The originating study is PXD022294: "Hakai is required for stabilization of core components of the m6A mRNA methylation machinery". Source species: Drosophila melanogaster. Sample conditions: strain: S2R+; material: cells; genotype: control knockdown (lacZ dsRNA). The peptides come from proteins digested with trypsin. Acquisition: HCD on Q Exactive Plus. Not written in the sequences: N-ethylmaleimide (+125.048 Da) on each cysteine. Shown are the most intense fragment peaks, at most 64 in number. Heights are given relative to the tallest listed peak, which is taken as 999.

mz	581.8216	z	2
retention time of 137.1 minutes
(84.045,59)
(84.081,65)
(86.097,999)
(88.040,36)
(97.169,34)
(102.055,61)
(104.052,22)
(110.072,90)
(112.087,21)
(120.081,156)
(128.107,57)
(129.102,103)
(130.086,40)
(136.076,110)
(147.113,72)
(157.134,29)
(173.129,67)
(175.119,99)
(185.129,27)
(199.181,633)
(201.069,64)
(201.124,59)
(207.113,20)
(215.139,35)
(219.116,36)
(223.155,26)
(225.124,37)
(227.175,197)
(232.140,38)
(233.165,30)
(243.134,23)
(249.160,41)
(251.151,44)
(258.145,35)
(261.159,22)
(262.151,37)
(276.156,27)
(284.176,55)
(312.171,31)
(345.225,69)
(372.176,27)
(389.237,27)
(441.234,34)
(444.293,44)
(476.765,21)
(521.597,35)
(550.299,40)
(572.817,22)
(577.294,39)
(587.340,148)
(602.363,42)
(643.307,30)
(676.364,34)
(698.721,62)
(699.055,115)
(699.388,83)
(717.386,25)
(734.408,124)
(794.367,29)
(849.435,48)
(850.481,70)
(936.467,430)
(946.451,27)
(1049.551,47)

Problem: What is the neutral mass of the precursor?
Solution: Result 1161.629 Da; calc: (m/z − 1.00728) × 2.

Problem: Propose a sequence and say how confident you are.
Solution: LLSDFPTIEK 99%

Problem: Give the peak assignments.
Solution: 147.113 (y(1) +K); 276.156 (y(2) +E); 389.237 (y(3) +I); 587.340 (y(5) +PT); 734.408 (y(6) +F); 849.435 (y(7) +D); 936.467 (y(8) +S); 1049.551 (y(9) +L); 227.175 (b(2) +LL); 129.102 (y(1)-H2O); 130.086 (y(1)-NH3); 258.145 (y(2)-H2O); 717.386 (y(6)-NH3); 199.181 (a(2)); 572.817 (precursor-H2O++); 173.129 (internal LS-CO); 201.124 (internal LS); 215.139 (internal TI); 225.124 (internal IE-H2O); 243.134 (internal IE); 441.234 (internal PTIE); 84.045 (immonium E-H2O); 84.081 (immonium K-NH3); 86.097 (immonium L/I); 88.040 (immonium D); 102.055 (immonium E); 120.081 (immonium F)
Likely interfering peptide: HLEGLEDCDGTVLGR (3+, m/z 580.28): 175.119 (y(1)); 232.140 (y(2)); 251.151 (b(2)); 345.225 (y(3)); 444.293 (y(4)); 550.299 (b(5)); 602.363 (y(6)); 794.367 (b(7))